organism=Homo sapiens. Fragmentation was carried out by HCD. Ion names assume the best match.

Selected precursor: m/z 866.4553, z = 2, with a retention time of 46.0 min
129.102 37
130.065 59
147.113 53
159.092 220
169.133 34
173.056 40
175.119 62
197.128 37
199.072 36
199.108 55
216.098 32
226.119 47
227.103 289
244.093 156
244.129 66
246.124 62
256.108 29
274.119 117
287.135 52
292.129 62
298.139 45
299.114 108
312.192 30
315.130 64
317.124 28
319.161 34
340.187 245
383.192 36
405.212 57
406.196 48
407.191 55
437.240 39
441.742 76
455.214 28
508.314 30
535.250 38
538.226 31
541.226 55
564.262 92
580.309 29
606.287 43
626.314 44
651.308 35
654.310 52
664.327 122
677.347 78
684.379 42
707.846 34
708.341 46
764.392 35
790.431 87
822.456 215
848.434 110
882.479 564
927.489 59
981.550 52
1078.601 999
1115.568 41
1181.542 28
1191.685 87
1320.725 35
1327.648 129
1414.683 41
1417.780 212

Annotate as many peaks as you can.
int PV-CO = 169.133, b2+ = 173.056, y1+ = 175.119, int PV = 197.128, int PT = 199.108, a3+ = 216.098, int GPA = 226.119, int PE = 227.103, b3+ = 244.093, a4+ = 287.135, int APE = 298.139, b4+ = 315.130, int PEL = 340.187, int PELP = 437.240, y10++ = 441.742, b6+ = 541.226, a7+ = 626.314, b7+ = 654.310, y8+ = 684.379, y10+ = 882.479, y11+ = 981.550, y12+ = 1078.601, y13+ = 1191.685, y14+ = 1320.725, y15+ = 1417.780

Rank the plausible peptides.
N[Deamidated]GAAPELPVPTGGPAVGAR
Conf.: almost certain
Competing matches: nothing close

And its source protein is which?
V-type proton ATPase subunit B, brain isoform (ATP6V1B2, P21281), residues 11 to 29.

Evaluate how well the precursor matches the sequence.
Calculated m/z: 866.4549; error: +0.5 ppm.

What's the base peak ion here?
m/z 1078.601: y12+, the last 12 residues (PVPTGGPAVGAR), charge 1+.

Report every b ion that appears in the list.
b2, b3, b4, b6 and b7.